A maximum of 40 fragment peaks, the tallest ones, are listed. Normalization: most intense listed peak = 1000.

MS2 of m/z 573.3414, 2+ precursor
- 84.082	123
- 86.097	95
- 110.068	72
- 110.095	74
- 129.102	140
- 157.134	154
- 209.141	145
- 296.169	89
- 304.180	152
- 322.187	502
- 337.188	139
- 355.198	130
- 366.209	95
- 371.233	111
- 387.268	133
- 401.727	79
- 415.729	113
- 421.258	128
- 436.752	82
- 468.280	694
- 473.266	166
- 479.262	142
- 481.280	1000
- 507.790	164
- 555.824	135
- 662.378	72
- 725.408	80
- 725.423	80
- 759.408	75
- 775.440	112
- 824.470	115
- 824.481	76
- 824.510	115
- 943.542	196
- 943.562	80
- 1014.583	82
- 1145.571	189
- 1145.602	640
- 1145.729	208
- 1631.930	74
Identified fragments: 84.082 (immonium K-NH3), 86.097 (immonium L/I), 157.134 (a2), 304.180 (b3-H2O), 322.187 (b3), 337.188 (internal PPAA), 355.198 (internal EKP), 371.233 (y4), 421.258 (b4), 436.752 (b8²⁺), 468.280 (y5), 479.262 (internal LHVE), 481.280 (y9²⁺), 507.790 (b10²⁺), 725.423 (y7), 775.440 (b7), 824.481 (y8), 943.542 (b9), 1014.583 (b10)
Leading candidate: ALHVEKPPAAL
Confidence in the match: 99%
Alternatives: none close
Mods: none
Precursor error: +6.8 ppm
Matched intensity: 59%
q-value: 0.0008
From protein: E3 ubiquitin-protein ligase TRIM8 (TRIM8, Q9BZR9)
Position in protein: 80-90
Species: Homo sapiens
Order taken from the database: A1-L2, E5-K6

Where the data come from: Taxon: Homo sapiens. The sample: strain: LCL 721.220; material: B-lymphoblast cell line; genotype: HLA-B*44:05 with tapasin; extract: MHC class I immunoaffinity purified peptides, acid eluted; fraction: 4. The peptides were analyzed without enzymatic digestion. MS/MS acquired on TripleTOF 5600.